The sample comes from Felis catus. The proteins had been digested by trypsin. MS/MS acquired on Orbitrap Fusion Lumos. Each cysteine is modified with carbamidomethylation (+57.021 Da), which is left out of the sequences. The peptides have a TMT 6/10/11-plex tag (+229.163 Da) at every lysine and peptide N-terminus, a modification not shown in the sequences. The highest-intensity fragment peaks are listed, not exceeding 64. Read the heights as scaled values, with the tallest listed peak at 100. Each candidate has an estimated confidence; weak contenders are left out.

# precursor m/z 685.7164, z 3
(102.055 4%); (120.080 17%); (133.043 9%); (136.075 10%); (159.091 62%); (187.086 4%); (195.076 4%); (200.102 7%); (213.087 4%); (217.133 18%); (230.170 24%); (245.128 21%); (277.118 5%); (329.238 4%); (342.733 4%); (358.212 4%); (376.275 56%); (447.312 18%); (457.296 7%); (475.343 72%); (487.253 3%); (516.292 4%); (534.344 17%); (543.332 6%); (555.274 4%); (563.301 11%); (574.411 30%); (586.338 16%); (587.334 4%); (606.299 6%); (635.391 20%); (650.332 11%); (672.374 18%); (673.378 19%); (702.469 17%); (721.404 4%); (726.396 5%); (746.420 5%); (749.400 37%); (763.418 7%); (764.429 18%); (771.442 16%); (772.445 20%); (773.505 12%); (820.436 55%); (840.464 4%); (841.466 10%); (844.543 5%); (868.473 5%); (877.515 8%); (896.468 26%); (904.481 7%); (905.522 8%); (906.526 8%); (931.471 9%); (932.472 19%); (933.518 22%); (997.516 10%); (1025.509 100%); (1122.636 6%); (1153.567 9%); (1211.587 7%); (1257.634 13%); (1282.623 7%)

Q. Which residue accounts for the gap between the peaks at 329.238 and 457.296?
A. The distance between the peaks is 128.058, which fits the residue mass of glutamine (Q), 128.059.

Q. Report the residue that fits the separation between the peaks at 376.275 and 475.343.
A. The difference is 99.068, which corresponds to valine (V), residue mass 99.068.

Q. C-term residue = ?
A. Lysine [K].

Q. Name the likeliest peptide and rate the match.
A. VQEYFEWAAQVVK
Conf.: 0.99

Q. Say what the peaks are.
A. 1025.509 = b6 | 475.343 = y2 | 159.091 = imm. W | 376.275 = y1 | 749.400 = b4 | 574.411 = y3 | 896.468 = b5 | 230.170 = intact tag | 702.469 = y4 | 120.080 = imm. F | 586.338 = b3 | 773.505 = y5 | 997.516 = a6 | 136.075 = imm. Y | 1211.587 = b7 | 1282.623 = b8 | 200.102 = AQ internal | 457.296 = b2 | 277.118 = FE internal | 844.543 = y6 | 726.396 = y10-18^2 | 868.473 = a5 | 102.055 = imm. E | 721.404 = a4 | 329.238 = b1

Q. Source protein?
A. Guanosine-3',5'-bis(diphosphate) 3'-pyrophosphohydrolase MESH1 (HDDC3, A0ABI7YD84), residues 149 to 161.